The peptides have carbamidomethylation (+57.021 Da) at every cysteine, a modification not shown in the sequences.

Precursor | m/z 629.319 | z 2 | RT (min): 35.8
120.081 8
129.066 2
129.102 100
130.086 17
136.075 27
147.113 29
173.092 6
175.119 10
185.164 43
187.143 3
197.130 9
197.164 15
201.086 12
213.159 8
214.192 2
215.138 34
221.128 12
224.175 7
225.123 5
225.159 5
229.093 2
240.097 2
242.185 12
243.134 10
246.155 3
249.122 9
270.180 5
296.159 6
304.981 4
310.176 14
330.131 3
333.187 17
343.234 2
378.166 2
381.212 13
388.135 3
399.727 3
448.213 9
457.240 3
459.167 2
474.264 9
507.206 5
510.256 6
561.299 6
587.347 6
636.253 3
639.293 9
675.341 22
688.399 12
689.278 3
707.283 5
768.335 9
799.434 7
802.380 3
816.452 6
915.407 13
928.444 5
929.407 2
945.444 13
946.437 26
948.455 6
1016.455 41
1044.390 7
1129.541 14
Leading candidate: KLTFEEEAYK
ID confidence: very high, 99%
Mods: none
Molecular formula: C58H88N12O19
Explained intensity: 49%
Protein match: Protein HTATIP2 (Htatip2, Q9Z2G9)
Location: 54-63
Species: Mus musculus
Precursor neutral mass: 1256.623 Da
Ions assigned: 129.10 y1-H2O | 1016.46 y8 | 147.11 y1 | 136.08 imm. Y | 130.09 y1-NH3 | 1129.54 y9 | 310.18 y2 | 381.21 y3 | 915.41 y7 | 242.19 b2 | 639.29 y5 | 768.34 y6 | 120.08 imm. F | 224.18 b2-H2O | 948.46 b8 | 510.26 y4 | 507.21 internal-TFEE | 225.16 b2-NH3 | 330.13 internal-EEA | 388.14 internal-EEE | 343.23 b3 | 378.17 internal-TFE | 214.19 a2
Likely interfering peptide: ELAEQTLNNVK/2 at m/z 629.83, with 243.13 b2 | 474.26 y4 | 587.35 y5 | 688.40 y6 | 816.45 y7

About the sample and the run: Derived from Mus musculus. The peptides result from digestion with trypsin. Data were collected with HCD fragmentation on Q Exactive HF.